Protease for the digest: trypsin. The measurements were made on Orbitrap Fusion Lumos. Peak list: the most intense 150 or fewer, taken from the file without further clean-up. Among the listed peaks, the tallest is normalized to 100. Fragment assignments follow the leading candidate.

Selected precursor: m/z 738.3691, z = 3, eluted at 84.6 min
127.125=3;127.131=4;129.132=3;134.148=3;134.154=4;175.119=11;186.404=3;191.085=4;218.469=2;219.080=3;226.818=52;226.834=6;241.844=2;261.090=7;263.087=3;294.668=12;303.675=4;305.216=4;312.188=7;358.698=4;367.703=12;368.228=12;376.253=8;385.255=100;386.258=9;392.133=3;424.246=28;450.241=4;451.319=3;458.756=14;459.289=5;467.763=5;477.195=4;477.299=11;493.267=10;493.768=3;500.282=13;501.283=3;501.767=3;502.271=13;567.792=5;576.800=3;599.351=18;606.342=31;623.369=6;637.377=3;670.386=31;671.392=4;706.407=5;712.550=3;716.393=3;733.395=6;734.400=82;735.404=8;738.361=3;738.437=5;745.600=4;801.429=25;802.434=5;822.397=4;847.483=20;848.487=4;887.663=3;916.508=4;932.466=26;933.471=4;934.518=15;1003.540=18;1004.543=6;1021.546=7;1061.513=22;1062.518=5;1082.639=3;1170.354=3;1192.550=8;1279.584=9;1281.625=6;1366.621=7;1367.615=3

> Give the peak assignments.
175.12	y1+
385.26	y3+
500.28	y4+
599.35	y5+
670.39	y6+
801.43	y7+
932.47	y8+
1061.51	y9+
1192.55	y10+
1279.58	y11+
1366.62	y12+
376.25	b1+
477.30	b2+
606.34	b3+
734.40	b4+
847.48	b5+
934.52	b6+
1021.55	b7+
1281.63	b9+
368.23	y3-NH3+
459.29	b2-H2O+
716.39	b4-H2O+
916.51	b6-H2O+
1003.54	b7-H2O+
706.41	a4+
191.09	internal SM-CO
219.08	internal SM
261.09	internal ME
263.09	internal MM
392.13	internal MEM
305.22	cleaved tag
127.13	reporter
127.13	reporter
129.13	reporter
134.15	reporter
134.15	reporter
386.26	y3+ M+1
501.28	y4+ M+1
671.39	y6+ M+1
735.40	b4+ M+1
802.43	y7+ M+1
848.49	b5+ M+1
933.47	y8+ M+1
1004.54	b7-H2O+ M+1
1062.52	y9+ M+1
1367.62	y12+ M+1

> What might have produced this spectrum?
(tmtpro)-ATEQLSSMEMMAVDPLR
Conf.: 99%

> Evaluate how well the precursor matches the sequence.
The mass error is -0.4 ppm, as the calculated m/z is 738.3694.

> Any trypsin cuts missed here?
None were missed.

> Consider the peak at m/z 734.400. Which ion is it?
The peak at m/z 734.400 is assigned to b4+, which represents the first 4 residues (ATEQ), charge 1+.